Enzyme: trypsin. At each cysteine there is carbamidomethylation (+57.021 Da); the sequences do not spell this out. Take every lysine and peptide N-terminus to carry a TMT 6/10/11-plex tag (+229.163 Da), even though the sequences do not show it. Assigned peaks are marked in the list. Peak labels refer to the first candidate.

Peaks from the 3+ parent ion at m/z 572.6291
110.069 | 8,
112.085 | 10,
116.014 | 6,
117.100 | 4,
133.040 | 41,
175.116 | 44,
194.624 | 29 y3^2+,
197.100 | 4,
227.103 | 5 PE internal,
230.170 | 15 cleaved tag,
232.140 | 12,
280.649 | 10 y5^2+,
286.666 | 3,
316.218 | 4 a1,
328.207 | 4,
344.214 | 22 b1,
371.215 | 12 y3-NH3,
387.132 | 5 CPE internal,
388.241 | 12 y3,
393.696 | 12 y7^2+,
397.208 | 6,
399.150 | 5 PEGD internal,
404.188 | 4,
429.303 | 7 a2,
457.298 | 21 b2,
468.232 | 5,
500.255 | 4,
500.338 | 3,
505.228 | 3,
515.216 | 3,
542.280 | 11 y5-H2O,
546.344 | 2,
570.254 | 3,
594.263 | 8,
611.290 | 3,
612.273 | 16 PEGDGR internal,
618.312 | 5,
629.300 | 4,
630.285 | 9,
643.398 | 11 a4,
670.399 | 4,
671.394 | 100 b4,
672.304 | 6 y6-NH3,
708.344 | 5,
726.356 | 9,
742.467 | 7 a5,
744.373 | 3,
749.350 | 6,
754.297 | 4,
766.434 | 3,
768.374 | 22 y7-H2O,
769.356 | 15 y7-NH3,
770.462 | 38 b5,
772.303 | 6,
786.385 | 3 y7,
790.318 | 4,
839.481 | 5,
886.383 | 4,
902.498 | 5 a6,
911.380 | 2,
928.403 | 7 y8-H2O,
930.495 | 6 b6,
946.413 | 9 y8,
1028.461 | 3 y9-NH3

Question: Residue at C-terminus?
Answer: Arginine, R.

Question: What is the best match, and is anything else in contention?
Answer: NIDVVCPEGDGRR
Probability correct: 0.99
Could also be: none

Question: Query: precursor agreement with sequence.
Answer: Theory gives m/z 572.6281; the error is then +1.8 ppm.

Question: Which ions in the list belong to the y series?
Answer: y3, y5, y7 and y8.

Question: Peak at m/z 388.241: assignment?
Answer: mz=388.241; ion=y3; description=the last 3 residues (GRR), charge 1+

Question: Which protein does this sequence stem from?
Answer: Protease 1 (P15636, Achromobacter lyticus), residues 212 to 224.